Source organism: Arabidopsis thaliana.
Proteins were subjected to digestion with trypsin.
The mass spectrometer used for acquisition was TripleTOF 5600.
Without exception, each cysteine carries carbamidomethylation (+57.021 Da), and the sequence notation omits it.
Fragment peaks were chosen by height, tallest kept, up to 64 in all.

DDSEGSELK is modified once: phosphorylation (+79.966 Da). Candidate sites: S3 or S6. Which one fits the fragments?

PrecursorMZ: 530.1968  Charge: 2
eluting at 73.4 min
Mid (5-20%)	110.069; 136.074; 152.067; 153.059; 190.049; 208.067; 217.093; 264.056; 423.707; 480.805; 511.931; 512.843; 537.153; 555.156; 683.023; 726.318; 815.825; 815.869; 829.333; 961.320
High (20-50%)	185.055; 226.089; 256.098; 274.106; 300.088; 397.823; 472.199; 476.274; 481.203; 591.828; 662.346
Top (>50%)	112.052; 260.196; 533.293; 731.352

On the basis of y4 at 476.274 and y5 at 533.293, the site that fits is S3, not S6. It is on S3, making the peptide DDS[Phospho]EGSELK.

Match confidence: secure
Interpreted peaks: 260.20 (y2), 274.11 (int. EGS), 476.27 (y4), 481.20 (precursor-H3PO4^2+), 533.29 (y5), 731.35 (y7-H3PO4), 829.33 (y7)